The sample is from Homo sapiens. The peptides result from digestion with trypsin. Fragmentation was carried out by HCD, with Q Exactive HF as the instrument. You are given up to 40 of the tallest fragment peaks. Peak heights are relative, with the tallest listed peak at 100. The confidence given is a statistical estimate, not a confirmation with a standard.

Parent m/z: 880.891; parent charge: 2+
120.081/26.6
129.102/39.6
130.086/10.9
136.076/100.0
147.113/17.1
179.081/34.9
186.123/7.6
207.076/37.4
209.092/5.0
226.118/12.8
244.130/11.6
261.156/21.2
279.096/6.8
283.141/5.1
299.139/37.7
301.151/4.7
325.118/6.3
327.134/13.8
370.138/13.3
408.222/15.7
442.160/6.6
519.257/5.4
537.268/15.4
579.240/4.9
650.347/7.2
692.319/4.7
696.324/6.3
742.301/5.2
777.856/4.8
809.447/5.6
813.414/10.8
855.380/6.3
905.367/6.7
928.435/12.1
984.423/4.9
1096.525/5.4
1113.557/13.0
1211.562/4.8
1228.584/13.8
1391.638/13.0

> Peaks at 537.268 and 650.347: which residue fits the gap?
Measured gap 113.079 versus residue mass 113.084: a match to leucine or isoleucine (L/I).

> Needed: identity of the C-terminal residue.
K, lysine.

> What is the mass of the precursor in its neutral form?
Computed: 1759.767 Da. Method: (m/z − 1.00728) × 2.

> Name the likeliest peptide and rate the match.
[+43.0058]-YYYDGKDYIEFNK (90%)

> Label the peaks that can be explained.
120.081 imm F | 129.102 y(1)-18 | 130.086 y(1)-17 | 136.076 imm Y | 147.113 y(1) | 179.081 a(1) | 186.123 internal GK | 207.076 b(1) | 244.130 y(2)-17 | 261.156 y(2) | 279.096 internal YD | 299.139 internal YY-28 | 301.151 internal DGK | 327.134 internal YY | 370.138 b(2) | 408.222 y(3) | 442.160 internal YYD | 519.257 y(4)-18 | 537.268 y(4) | 650.347 y(5) | 696.324 y(11)^2 | 742.301 b(11)-17^2 | 777.856 y(12)^2 | 813.414 y(6) | 928.435 y(7) | 1096.525 y(9)-17 | 1113.557 y(9) | 1211.562 y(10)-17 | 1228.584 y(10) | 1391.638 y(11)

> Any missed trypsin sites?
missed=1; after K6.

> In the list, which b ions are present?
b1 and b2.

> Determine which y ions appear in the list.
y1, y2, y3, y4, y5, y6, y7, y9, y10, y11 and y12.